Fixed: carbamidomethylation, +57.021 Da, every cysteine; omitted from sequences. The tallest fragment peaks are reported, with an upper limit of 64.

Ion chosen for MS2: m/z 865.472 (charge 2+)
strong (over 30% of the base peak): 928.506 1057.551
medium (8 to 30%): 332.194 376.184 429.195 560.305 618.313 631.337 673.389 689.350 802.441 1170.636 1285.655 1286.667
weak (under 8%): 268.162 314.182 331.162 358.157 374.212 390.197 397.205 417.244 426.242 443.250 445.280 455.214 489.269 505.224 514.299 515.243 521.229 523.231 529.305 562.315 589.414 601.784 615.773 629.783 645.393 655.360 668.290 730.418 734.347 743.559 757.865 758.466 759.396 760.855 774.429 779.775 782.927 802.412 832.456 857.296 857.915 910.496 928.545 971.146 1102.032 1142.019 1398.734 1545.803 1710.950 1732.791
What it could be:
- AIFIDLEPTVVDEIR (50%)
- AIFLDLEPTVVDEIR (50%)
I/L variants: identical fragment masses.
Annotation, assuming the first: 928.506 y8, 1057.551 y9, 560.305 b5, 332.194 b3, 1286.667 y11 13C, 802.441 b7, 631.337 y5, 1285.655 y11, 1170.636 y10, 376.184 FID internal, 673.389 b6, 1545.803 y13, 489.269 IFID internal, 445.280 b4, 645.393 a6, 910.496 y8-H2O, 417.244 y3, 358.157 DLE internal, 515.243 y4-NH3, 1398.734 y12, 730.418 y6, 455.214 DLEP internal, 314.182 b3-H2O

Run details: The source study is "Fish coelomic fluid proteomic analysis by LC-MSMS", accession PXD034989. The digesting enzyme was trypsin. Mass spectrometer: timsTOF Pro.